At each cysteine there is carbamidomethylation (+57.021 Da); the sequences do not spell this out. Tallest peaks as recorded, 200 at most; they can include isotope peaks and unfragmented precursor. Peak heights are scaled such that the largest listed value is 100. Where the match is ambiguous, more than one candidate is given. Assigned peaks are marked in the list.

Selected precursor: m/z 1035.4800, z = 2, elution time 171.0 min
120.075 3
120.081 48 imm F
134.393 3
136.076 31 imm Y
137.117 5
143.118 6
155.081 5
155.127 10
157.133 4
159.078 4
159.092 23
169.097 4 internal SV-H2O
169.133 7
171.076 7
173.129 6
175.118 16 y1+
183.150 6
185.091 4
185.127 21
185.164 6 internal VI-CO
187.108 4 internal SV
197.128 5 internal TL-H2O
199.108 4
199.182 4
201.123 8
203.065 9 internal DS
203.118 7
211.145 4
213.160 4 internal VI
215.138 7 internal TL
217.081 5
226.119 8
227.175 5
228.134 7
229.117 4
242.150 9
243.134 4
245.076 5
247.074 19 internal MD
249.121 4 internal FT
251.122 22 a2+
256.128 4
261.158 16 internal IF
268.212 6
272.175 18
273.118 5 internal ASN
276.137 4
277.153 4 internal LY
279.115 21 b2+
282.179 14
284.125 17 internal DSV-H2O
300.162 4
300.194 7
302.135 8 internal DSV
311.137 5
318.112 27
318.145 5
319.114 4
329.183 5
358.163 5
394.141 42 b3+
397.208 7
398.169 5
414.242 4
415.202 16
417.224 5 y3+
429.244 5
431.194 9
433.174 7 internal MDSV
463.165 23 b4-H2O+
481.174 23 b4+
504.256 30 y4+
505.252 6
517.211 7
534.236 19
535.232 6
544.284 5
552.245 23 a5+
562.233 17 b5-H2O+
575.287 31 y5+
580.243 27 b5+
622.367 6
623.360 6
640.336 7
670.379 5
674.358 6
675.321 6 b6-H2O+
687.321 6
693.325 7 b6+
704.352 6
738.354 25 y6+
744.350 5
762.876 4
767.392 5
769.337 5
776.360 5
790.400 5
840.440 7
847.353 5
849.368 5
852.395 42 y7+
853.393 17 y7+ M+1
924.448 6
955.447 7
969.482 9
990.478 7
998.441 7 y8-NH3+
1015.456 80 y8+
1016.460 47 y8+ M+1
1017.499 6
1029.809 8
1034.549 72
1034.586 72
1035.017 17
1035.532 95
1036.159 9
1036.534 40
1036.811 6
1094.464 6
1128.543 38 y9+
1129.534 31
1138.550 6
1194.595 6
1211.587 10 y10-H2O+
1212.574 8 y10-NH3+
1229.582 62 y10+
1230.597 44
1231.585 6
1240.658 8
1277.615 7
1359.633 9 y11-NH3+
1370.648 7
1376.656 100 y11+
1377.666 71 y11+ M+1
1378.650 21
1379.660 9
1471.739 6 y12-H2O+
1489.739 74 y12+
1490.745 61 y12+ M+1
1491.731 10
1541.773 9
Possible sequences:
1. FMDSVIFTLYNYASNQR picked at isotope +1	90%
PTMs: none; Elemental formula: C94H137N23O28S; Backbone bonds with an ion: 14 of 16; From protein: Ras GTPase-activating-like protein IQGAP1 (IQGAP1, P46940); Residues the ladder does not order: F1-M2, N15-Q16

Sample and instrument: This sample is of Homo sapiens origin. Recorded for this sample: material: cells. Peptides were generated by digestion with trypsin. Fragmentation method: HCD.